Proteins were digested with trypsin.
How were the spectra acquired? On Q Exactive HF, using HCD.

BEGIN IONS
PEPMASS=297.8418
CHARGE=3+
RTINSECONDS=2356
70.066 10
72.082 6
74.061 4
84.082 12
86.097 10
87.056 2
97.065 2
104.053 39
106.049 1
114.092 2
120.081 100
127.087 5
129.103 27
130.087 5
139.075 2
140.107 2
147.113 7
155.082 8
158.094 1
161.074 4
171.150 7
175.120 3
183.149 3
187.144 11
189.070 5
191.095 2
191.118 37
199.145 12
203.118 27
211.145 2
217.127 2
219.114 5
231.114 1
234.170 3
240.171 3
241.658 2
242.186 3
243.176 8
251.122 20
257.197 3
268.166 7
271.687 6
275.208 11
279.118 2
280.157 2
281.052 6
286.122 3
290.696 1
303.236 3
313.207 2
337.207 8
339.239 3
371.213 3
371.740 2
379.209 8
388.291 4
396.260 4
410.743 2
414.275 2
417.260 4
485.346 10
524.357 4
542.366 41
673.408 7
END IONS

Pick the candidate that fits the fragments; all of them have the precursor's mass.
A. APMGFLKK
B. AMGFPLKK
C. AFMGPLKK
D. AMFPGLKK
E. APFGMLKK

Candidate C, AFMGPLKK. A count of matched b and y ions gives 5 for A, 7 for B, 12 for C, 7 for D and 5 for E.

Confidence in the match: secure, 99%
Fragment annotation: 147.113 y1 | 74.061 y1^2 | 275.208 y2 | 388.291 y3 | 485.346 y4 | 243.176 y4^2 | 542.366 y5 | 271.687 y5^2 | 673.408 y6 | 337.207 y6^2 | 410.743 y7^2 | 219.114 b2 | 129.103 y1-18 | 130.087 y1-17 | 257.197 y2-18 | 191.118 a2 | 127.087 int GP-28 | 155.082 int GP | 161.074 int MG-28 | 183.149 int PL-28 | 189.070 int MG | 211.145 int PL | 242.186 int LK | 251.122 int FM-28 | 268.166 int GPL | 279.118 int FM | 286.122 int MGP | 339.239 int PLK | 396.260 int GPLK | 70.066 imm(P) | 84.082 imm(K-17) | 86.097 imm(L/I) | 104.053 imm(M) | 120.081 imm(F)